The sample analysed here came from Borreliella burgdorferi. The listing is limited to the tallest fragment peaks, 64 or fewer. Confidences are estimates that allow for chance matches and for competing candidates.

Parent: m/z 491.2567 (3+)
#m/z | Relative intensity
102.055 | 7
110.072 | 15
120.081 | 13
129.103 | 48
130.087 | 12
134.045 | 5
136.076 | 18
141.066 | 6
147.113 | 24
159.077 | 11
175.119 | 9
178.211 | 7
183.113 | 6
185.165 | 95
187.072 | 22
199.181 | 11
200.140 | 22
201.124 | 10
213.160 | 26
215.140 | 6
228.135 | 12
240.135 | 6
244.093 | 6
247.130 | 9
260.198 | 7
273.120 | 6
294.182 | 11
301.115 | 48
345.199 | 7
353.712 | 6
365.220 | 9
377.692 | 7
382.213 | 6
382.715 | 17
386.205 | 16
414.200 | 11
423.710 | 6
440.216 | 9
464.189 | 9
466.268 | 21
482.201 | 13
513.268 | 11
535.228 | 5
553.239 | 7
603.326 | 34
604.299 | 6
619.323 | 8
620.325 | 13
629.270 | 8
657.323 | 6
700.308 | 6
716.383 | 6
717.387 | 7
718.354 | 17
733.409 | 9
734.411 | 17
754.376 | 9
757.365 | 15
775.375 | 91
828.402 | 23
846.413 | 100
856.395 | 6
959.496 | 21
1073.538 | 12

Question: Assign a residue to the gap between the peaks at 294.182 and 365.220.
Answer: The separation is 71.038, consistent with alanine (A) at residue mass 71.037.

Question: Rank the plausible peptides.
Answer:
#1 IVGENLAGN(deam)HTAFK 99%

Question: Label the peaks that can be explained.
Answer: 102.055 immonium E; 110.072 immonium H; 120.081 immonium F; 129.103 y1-H2O; 130.087 y1-NH3; 147.113 y1; 159.077 int. GE-CO; 183.113 y3^2; 185.165 a2; 187.072 int. GE; 200.140 int. NL-CO; 213.160 b2; 228.135 int. NL; 244.093 int. EN; 294.182 y2; 301.115 int. GEN; 365.220 y3; 414.200 int. GENL; 423.710 y8^2; 466.268 y4; 513.268 b5; 603.326 y5; 718.354 y6; 757.365 y7-H2O; 775.375 y7; 828.402 y8-H2O; 846.413 y8; 959.496 y9; 1073.538 y10

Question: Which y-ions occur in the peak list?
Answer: y1, y2, y3, y4, y5, y6, y7, y8, y9 and y10.

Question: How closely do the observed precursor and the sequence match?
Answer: Taking 491.2562 as the calculated m/z, the error equals +1.1 ppm.

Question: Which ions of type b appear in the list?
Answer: b2 and b5.